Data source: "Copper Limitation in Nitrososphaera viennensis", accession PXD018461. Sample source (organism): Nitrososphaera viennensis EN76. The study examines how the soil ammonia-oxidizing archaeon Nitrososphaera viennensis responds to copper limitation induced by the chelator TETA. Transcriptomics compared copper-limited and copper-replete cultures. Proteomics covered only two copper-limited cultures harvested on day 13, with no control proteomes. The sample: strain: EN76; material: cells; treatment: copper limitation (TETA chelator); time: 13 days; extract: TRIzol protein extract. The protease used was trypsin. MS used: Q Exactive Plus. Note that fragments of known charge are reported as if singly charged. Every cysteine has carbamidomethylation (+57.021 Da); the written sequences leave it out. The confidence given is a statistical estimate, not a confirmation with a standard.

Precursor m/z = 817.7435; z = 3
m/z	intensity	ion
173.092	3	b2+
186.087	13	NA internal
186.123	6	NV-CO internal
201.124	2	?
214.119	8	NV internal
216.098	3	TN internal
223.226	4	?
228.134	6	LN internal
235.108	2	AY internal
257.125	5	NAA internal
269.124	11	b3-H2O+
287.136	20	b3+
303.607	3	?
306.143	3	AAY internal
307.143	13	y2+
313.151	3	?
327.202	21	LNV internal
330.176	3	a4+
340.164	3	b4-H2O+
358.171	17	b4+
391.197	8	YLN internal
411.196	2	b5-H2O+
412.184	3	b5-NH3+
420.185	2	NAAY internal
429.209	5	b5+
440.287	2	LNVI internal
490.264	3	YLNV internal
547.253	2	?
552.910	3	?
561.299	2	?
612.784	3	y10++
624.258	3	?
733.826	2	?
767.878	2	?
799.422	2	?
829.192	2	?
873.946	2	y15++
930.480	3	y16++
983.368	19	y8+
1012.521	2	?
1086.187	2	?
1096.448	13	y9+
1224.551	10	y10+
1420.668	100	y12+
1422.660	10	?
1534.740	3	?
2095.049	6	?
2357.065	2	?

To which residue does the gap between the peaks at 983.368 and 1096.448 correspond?
For a gap of 113.080, the match is leucine or isoleucine (L/I), with residue mass 113.084.

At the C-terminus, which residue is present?
Residue: lysine (K).

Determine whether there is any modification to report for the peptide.
The answer is no.

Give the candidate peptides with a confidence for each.
  ATNAAYLNVIPVKLGCGSWECK [99%]

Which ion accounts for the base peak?
Assignment for m/z 1420.668: y12+, i.e. the last 12 residues (PVKLGCGSWECK), charge 1+.

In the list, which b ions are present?
b2, b3, b4 and b5.

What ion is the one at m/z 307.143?
The ion at m/z 307.143 is y2+, corresponding to the last 2 residues (CK), charge 1+.